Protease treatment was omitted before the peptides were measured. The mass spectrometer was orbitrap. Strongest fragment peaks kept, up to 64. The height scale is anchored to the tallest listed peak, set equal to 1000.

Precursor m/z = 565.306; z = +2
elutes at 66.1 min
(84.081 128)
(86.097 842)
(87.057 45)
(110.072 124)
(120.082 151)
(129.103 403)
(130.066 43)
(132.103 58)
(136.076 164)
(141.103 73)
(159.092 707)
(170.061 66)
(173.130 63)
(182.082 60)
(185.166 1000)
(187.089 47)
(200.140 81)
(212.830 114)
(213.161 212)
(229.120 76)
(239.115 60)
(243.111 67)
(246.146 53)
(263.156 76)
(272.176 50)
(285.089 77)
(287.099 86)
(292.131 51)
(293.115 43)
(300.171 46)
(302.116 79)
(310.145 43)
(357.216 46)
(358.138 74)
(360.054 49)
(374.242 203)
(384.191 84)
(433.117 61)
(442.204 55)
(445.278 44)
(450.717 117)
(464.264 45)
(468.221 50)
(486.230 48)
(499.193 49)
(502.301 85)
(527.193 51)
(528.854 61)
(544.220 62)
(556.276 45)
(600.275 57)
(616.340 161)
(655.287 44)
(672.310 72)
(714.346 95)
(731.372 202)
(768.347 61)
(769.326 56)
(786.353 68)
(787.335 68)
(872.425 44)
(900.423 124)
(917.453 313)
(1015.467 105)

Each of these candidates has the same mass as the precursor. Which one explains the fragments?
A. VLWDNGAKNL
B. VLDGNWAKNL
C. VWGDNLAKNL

A fits best. b and y ions matched to peaks: 9 for A, 6 for B and 4 for C.

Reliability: 99%
Ion assignments: imm(K-NH3) at 84.08 | imm(L/I) at 86.10 | imm(N) at 87.06 | y1 at 132.10 | imm(W) at 159.09 | a2 at 185.17 | internal AK at 200.14 | b2 at 213.16 | y2-NH3 at 229.12 | internal NGA at 243.11 | y2 at 246.15 | internal LW-CO at 272.18 | internal DNG at 287.10 | internal LW at 300.17 | internal WD at 302.12 | y3-NH3 at 357.22 | internal DNGA at 358.14 | y3 at 374.24 | y4 at 445.28 | y8-NH3^2+ at 450.72 | y5 at 502.30 | y6 at 616.34 | y7-NH3 at 714.35 | y7 at 731.37 | y8-NH3 at 900.42 | y8 at 917.45